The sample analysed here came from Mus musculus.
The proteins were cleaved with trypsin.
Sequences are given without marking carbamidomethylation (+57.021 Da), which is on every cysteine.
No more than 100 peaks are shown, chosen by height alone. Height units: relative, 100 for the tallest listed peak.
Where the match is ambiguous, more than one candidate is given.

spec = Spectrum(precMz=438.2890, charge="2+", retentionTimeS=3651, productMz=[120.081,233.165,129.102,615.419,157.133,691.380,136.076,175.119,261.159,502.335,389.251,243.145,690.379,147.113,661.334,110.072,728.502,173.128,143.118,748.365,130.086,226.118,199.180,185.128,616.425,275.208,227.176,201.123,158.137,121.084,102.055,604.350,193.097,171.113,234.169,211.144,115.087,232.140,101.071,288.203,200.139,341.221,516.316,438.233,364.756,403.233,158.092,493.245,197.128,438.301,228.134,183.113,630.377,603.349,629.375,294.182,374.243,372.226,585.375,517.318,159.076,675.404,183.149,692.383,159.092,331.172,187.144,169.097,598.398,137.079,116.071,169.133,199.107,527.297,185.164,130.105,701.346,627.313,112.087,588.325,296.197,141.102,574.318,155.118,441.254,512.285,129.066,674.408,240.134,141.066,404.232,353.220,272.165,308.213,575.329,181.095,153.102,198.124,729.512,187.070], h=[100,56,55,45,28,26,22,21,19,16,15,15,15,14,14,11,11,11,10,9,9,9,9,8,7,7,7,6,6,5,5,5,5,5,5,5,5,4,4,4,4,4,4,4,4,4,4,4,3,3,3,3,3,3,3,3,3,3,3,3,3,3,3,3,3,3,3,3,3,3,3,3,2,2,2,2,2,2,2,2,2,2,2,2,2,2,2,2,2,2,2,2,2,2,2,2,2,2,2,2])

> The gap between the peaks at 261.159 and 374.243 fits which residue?
The difference is 113.084, which corresponds to leucine or isoleucine (L/I), residue mass 113.084.

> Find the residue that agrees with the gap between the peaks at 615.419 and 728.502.
Taking the difference yields 113.083, in agreement with leucine or isoleucine (L/I), residue mass 113.084.

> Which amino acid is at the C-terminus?
It is lysine (K).

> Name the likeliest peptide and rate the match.
1. FLLINKK, 99%

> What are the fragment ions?
147.113 (y1), 275.208 (y2), 389.251 (y3), 502.335 (y4), 615.419 (y5), 308.213 (y5++), 728.502 (y6), 364.756 (y6++), 261.159 (b2), 374.243 (b3), 129.102 (y1-H2O), 130.086 (y1-NH3), 372.226 (y3-NH3), 598.398 (y5-NH3), 233.165 (a2), 199.180 (int LL-CO), 200.139 (int IN-CO), 227.176 (int LL), 228.134 (int IN), 243.145 (int NK), 341.221 (int LIN), 120.081 (imm F), 121.084 (imm F 13C), 130.105 (y1-H2O 13C), 234.169 (a2 13C), 616.425 (y5 13C), 729.512 (y6 13C)

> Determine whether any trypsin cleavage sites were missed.
The enzyme failed to cut after K6, giving a count of 1.